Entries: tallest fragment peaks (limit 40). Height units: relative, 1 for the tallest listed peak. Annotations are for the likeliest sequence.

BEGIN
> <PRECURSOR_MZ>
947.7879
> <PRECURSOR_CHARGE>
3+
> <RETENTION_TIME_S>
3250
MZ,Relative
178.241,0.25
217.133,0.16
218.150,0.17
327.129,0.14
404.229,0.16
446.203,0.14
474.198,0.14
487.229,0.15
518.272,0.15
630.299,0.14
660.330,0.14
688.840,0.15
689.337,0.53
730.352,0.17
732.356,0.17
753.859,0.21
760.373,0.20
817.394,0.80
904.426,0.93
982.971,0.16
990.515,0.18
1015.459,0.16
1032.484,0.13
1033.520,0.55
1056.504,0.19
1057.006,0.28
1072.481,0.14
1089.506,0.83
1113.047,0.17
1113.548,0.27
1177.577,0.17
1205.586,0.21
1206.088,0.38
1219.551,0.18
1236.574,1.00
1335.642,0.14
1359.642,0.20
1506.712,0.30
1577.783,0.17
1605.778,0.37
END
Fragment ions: 218.150 [y2] | 404.229 [y3] | 518.272 [y4] | 689.337 [y6] | 760.373 [y7] | 817.394 [y8] | 904.426 [y9] | 1032.484 [y10] | 1089.506 [y11] | 1236.574 [y12] | 1335.642 [y13] | 982.971 [y18++] | 1056.504 [y19++] | 1113.047 [y20++] | 1205.586 [y22++] | 730.352 [b7] | 1033.520 [b9] | 1359.642 [b12] | 1506.712 [b13] | 753.859 [b13++] | 1605.778 [b14] | 1015.459 [y10-NH3] | 1072.481 [y11-NH3] | 1113.548 [b10-NH3] | 1577.783 [a14] | 327.129 [int. PDN] | 474.198 [int. PDNF] | 1057.006 [y19++ isotope] | 1206.088 [y22++ isotope]
Hits:
1. [+43.0058]-SGPFGQIFRPDNFVFGQSGAGNNWAK: 0.75

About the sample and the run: Species of origin: Homo sapiens. Sample conditions: material: post mortem brain cortex. The sample was digested using trypsin. Instrument used: Orbitrap Fusion Lumos. Fragmentation used: HCD.